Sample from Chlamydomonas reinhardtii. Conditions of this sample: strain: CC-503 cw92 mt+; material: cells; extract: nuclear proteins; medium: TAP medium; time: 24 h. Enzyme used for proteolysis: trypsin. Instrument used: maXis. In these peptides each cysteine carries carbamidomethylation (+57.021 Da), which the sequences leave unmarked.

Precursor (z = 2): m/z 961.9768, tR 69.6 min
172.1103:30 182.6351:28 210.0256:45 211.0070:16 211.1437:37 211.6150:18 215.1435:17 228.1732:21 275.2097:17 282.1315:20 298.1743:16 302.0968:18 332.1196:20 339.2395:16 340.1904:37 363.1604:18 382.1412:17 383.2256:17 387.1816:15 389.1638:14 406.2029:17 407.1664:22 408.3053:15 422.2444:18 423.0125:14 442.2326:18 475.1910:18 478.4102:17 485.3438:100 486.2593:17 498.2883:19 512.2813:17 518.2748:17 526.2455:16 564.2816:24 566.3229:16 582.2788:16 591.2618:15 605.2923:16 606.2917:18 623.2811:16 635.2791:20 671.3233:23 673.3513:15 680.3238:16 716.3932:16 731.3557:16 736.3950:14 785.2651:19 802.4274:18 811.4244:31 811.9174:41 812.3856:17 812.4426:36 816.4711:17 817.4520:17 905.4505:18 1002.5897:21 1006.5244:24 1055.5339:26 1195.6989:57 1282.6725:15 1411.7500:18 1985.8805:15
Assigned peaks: y2 +KK = 275.21, y4 +PL = 485.34, y8 = 1006.52, y10 +YL = 1282.67, y11 +E = 1411.75, y13++ +PL = 811.42, b3 +DGE = 302.10, y13-H2O++ = 802.43
Candidates:
1) DGEPLEYLGWYDPLKK (confidence 90%)
Error: -3.7 ppm | Cleavages seen: 6 of 15 | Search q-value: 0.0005 | Organism: Chlamydomonas reinhardtii | Order not fixed by the main ion series: D1-E3, P4-L5, Y7-L8, G9-D12, P13-L14